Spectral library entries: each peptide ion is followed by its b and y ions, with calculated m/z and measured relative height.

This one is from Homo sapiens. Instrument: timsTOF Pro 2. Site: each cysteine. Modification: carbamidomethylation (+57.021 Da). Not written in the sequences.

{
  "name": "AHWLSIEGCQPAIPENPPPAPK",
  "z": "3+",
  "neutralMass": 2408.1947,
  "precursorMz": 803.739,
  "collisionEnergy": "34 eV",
  "mz_array": [473.753, 508.267, 591.772, 595.299, 614.340, 732.359, 946.499, 951.475, 1182.536, 1227.673],
  "intensity_array": [72.4, 57.9, 59.2, 51.8, 100.0, 91.2, 45.2, 39.0, 16.2, 15.4],
  "ion": ["y9^2", "b4", "b10^2", "b5", "y12^2", "b13^2", "y9", "y18^2", "b10", "y12"]
}

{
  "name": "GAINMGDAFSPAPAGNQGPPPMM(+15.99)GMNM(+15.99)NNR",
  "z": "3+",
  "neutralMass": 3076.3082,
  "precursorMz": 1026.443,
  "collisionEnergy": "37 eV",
  "mz_array": [289.162, 487.233, 500.194, 659.282, 664.283, 711.293, 730.319, 739.804, 852.345, 877.387, 889.365, 964.419, 973.410, 1057.455, 1100.971, 1130.421, 1132.509, 1174.506, 1300.599, 1324.526, 1471.663, 1656.744],
  "intensity_array": [100.0, 67.2, 67.2, 57.3, 45.8, 61.5, 47.9, 72.9, 41.7, 36.5, 22.4, 63.5, 44.8, 62.0, 92.2, 48.4, 35.4, 70.8, 58.3, 80.7, 19.8, 44.8],
  "ion": ["y2", "b5", "y8^2", "b7", "y5", "y12^2", "b8", "y13^2", "y7", "b9", "y16^2", "b10", "y18^2", "y20^2", "y21^2", "y9", "b12", "y22^2", "b14", "y11", "b16", "b18"]
}

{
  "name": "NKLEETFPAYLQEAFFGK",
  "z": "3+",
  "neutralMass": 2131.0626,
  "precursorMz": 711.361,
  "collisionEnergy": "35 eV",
  "mz_array": [243.145, 413.708, 498.271, 614.314, 635.827, 698.351, 826.409, 862.430],
  "intensity_array": [93.1, 100.0, 72.4, 78.8, 75.3, 73.6, 32.8, 53.5],
  "ion": ["b2", "y7^2", "y4", "b5", "y11^2", "y6", "y7", "b7"]
}

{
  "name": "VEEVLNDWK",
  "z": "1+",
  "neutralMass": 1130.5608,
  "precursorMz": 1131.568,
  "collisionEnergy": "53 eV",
  "mz_array": [333.192, 570.313, 675.346, 774.414, 903.457],
  "intensity_array": [67.7, 100.0, 63.7, 65.3, 58.9],
  "ion": ["y2", "b5", "y5", "y6", "y7"]
}